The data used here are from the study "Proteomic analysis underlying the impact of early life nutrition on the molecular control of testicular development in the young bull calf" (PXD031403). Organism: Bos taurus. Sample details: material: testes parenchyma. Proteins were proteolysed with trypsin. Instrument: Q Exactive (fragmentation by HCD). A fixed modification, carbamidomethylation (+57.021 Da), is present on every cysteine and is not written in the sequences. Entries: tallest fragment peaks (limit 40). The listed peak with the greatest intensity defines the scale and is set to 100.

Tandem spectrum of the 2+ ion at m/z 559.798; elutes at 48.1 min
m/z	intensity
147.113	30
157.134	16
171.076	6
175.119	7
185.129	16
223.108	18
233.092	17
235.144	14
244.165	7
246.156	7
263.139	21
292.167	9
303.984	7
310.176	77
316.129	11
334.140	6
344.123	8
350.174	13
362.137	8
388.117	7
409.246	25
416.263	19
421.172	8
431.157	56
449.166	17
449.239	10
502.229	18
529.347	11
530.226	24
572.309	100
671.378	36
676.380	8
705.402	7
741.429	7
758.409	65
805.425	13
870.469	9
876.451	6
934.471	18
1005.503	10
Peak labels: [(157.134, "a2"), (175.119, "y1"), (185.129, "b2"), (246.156, "y2"), (416.263, "y4"), (529.347, "y5"), (676.380, "y6"), (741.429, "y7-64"), (805.425, "y7"), (870.469, "y8-64"), (934.471, "y8"), (1005.503, "y9")]
Peptide: LAEEM[+15.9949]LGLAR
Certainty: 99%
Alternatives: none
PTMs: oxidation on M5
Chemical formula: C47H83N13O16S
Theoretical neutral mass: 1117.5801 Da
Share of listed intensity explained: 18%
Bonds covered: 8 of 9
Precursor neutral mass: 1117.581 Da
Order not fixed by the main ion series: G7-L8